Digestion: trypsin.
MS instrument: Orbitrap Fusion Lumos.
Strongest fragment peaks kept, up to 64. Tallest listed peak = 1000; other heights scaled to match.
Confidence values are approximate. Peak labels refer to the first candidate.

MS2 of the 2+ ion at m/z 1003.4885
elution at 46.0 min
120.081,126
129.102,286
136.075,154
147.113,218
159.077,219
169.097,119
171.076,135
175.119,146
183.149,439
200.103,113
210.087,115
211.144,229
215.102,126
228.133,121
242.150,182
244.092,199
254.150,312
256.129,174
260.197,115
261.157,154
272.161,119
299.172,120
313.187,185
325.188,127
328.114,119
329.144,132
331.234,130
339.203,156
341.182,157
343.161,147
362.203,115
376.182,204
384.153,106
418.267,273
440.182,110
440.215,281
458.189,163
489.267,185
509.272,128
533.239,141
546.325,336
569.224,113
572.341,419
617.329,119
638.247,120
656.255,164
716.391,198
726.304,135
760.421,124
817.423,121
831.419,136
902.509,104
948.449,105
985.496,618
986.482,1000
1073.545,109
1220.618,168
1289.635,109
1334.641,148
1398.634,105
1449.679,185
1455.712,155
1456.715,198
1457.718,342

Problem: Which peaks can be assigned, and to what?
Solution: y1 +K = 147.113, y2 +N = 261.157, y3 +D = 376.182, y4 +I = 489.267, y5 +Q = 617.329, y6 +V = 716.391, y7 +D = 831.419, y9 +EL = 1073.545, y10 +F = 1220.618, y12 +ND = 1449.679, b2 +AS = 159.077, y1-H2O = 129.102, b4-H2O = 329.144, imm(F) = 120.081

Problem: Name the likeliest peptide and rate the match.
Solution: {"ASSTPINDFELDVQIDNK": "very high"}

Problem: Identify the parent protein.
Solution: Hemin-binding protein (PIOMA14_I_1548, A0A0S3UKL2), residues 240 to 257 (other genes whose proteins hold it: 11).